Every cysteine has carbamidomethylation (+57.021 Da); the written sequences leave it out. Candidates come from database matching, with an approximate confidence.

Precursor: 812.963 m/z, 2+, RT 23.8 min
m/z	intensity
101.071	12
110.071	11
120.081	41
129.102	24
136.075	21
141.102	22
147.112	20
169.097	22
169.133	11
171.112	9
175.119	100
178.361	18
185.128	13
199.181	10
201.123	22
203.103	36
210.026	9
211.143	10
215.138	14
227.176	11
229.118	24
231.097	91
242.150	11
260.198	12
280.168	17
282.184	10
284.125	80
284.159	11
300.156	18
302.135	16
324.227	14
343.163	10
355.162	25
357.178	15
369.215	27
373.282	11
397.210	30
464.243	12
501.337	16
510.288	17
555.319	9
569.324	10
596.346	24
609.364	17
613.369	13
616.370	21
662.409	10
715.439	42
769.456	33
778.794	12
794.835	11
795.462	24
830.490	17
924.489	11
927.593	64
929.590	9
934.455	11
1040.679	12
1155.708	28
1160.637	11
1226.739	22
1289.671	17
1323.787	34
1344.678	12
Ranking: {"TEAPADILVVDQLLK": "99%"}
Share of listed intensity explained: 48%
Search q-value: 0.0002
Protein: Acetyltransferase, putative (VC_0655, Q9KU68)
Neutral mass: 1623.911 Da
Order not shown by the fragments: T1-E2, L8-V9
Assigned peaks:
101.071	12	imm(Q)
110.071	11	unknown
120.081	41	unknown
129.102	24	y(1)-H2O
136.075	21	unknown
141.102	22	unknown
147.112	20	y(1)
169.097	22	unknown
169.133	11	unknown
171.112	9	unknown
175.119	100	unknown
178.361	18	unknown
185.128	13	unknown
199.181	10	unknown
201.123	22	unknown
203.103	36	a(2)
210.026	9	unknown
211.143	10	unknown
215.138	14	unknown
227.176	11	unknown
229.118	24	unknown
231.097	91	b(2)
242.150	11	unknown
260.198	12	y(2)
280.168	17	unknown
282.184	10	unknown
284.125	80	b(3)-H2O
284.159	11	unknown
300.156	18	internal ADI
302.135	16	b(3)
324.227	14	unknown
343.163	10	internal VDQ
355.162	25	internal APAD
357.178	15	internal DQL
369.215	27	unknown
373.282	11	y(3)
397.210	30	internal PADI
464.243	12	unknown
501.337	16	y(4)
510.288	17	unknown
555.319	9	unknown
569.324	10	unknown
596.346	24	unknown
609.364	17	internal PADILV
613.369	13	unknown
616.370	21	y(5)
662.409	10	y(12)^2+
715.439	42	y(6)
769.456	33	unknown
778.794	12	unknown
794.835	11	unknown
795.462	24	unknown
830.490	17	unknown
924.489	11	unknown
927.593	64	y(8)
929.590	9	unknown
934.455	11	unknown
1040.679	12	y(9)
1155.708	28	y(10)
1160.637	11	unknown
1226.739	22	y(11)
1289.671	17	unknown
1323.787	34	y(12)
1344.678	12	unknown

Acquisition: In terms of species, the sample is from Vibrio cholerae O1 biovar El Tor str. N16961. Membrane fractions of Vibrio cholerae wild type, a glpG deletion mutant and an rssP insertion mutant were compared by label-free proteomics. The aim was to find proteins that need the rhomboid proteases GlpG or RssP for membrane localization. Enzyme used for proteolysis: trypsin. The mass spectrometer used for acquisition was Orbitrap Fusion Lumos.